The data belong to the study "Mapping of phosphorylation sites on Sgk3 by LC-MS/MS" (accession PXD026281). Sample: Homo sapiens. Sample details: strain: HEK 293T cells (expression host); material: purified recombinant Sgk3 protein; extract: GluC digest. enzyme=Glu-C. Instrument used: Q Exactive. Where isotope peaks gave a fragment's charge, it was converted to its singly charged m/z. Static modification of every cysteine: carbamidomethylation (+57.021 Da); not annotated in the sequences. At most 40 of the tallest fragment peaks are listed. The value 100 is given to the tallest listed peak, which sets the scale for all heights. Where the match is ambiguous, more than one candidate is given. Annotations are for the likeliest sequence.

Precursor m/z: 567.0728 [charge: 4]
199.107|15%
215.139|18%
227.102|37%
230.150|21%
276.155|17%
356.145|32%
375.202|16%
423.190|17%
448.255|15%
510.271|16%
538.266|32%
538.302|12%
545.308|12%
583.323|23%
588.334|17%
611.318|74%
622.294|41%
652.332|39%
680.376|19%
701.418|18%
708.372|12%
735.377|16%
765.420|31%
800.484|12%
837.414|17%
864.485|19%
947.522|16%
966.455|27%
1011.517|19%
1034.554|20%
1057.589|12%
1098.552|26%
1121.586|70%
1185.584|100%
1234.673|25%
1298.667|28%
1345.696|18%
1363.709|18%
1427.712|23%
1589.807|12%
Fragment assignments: 622.294 -> y5, 735.377 -> y6
Call: AESLIAKKIHPQTIIAGW(+3.99)RE
Assignment confidence: less likely
Neutral mass: 2264.262 Da